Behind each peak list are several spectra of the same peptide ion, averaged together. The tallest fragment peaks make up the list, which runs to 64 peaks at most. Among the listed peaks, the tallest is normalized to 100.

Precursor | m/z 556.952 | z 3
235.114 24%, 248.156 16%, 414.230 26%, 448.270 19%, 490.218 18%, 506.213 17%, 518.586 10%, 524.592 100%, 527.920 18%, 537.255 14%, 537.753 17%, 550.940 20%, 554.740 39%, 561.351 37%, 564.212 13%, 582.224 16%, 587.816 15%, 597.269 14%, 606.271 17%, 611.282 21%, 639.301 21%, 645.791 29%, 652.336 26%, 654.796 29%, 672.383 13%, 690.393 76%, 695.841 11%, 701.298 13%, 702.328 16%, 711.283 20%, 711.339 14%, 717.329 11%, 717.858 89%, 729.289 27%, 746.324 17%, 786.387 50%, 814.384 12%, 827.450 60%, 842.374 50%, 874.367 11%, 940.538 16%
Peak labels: 248.16 y2, 448.27 y4, 561.35 y5, 690.39 y6, 827.45 y7, 414.23 y7^2, 940.54 y8, 587.82 y10^2, 652.34 y11^2, 717.86 y12^2, 786.39 y13^2, 524.59 y13^3, 235.11 b2, 582.22 b5, 729.29 b6, 842.37 b7, 490.22 b8^2, 554.74 b9^2, 611.28 b10^2, 654.80 b11^2, 711.34 b12^2, 672.38 y6-18, 564.21 b5-18, 711.28 b6-18, 645.79 b11-18^2, 702.33 b12-18^2, 701.30 a6, 814.38 a7, 550.94 prec-18^3
Interpretation: PHMESFLHEISLTK (confidence 0.99)
Modifications: none; Monoisotopic mass: 1667.8341 Da; Explained intensity: 84%

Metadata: The sample analysed here came from Zea mays. Tandem mass spectra were obtained by CID.